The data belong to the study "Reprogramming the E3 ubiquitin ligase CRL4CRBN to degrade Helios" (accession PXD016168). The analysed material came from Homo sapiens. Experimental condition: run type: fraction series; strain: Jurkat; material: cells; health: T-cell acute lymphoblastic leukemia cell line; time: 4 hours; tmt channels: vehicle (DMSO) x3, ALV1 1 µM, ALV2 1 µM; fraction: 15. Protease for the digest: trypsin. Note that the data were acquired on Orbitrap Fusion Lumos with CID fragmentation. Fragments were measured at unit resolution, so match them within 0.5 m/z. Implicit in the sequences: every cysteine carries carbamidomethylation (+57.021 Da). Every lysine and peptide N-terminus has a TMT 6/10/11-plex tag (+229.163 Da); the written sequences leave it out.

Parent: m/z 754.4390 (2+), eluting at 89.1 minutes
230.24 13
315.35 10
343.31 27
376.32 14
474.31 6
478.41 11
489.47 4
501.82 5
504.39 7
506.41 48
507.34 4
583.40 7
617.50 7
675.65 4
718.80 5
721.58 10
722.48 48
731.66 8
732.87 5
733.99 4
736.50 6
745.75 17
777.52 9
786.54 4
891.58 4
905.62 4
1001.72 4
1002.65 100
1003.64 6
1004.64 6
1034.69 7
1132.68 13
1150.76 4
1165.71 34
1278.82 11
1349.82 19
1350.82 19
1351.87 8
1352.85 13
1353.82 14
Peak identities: a1 315.35 | b1 343.31 | y1 376.32 | a2 478.41 | y6 2+ 501.82 | y2 504.39 | b2 506.41 | b2 13C 507.34 | y7 2+ 583.40 | y3 617.50 | b4 731.66 | precursor-H2O 2+ 745.75 | y4 777.52 | b5 891.58 | y5 905.62 | y6 1002.65 | y6 13C 1003.64 | b6 1004.64 | b7 1132.68 | y7 1165.71
Candidates:
1. LYPQCLQK: 0.99
Modified residues: only the fixed ones
Chemical formula: C63[13C]8H116N14[15N]2O17S
Calculated monoisotopic mass: 1506.8634 Da
Share of listed intensity explained: 62%
From protein: Kelch repeat and BTB domain-containing protein 8 (KBTBD8, Q8NFY9)
Protein positions: 592-599
Taxon: Homo sapiens